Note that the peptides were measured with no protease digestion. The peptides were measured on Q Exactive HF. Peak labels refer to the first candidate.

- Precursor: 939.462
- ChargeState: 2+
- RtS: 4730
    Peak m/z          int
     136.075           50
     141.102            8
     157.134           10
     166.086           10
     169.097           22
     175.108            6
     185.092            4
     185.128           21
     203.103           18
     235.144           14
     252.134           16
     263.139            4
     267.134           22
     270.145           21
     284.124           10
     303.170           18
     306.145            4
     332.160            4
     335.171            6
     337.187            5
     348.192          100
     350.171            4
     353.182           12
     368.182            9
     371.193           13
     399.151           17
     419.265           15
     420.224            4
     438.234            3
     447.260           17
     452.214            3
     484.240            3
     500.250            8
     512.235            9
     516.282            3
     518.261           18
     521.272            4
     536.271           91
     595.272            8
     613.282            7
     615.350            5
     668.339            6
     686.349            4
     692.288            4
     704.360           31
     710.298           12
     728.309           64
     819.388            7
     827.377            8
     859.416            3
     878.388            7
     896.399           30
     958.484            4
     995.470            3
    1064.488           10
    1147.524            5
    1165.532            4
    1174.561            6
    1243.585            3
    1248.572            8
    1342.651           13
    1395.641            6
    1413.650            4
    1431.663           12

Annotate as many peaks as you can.
ion	m/z
imm Y	136.08
internal PA-CO	141.10
a2	157.13
y1	166.09
internal PA	169.10
internal TT-CO	175.11
internal TT-H2O	185.09
b2	185.13
internal TT	203.10
internal YV-CO	235.14
internal PAT-H2O	252.13
internal YV	263.14
y2	267.13
internal PAT	270.15
internal PAD	284.12
internal PAPA	337.19
b3	348.19
y3-H2O	350.17
y3	368.18
internal PATT	371.19
internal PADD	399.15
a4	419.27
internal PAPAT	438.23
b4	447.26
internal PADDL	512.24
y5-H2O	518.26
y5	536.27
internal PADDLT	613.28
b6	615.35
y7-H2O	686.35
y7	704.36
y8	819.39
b9	958.48
b11	1174.56
b13	1342.65
y14-H2O	1413.65
y14	1431.66

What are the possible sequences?
AIYVPADDLTDPAPATTF, probability 99%

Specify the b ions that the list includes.
b2, b3, b4, b6, b9, b11 and b13.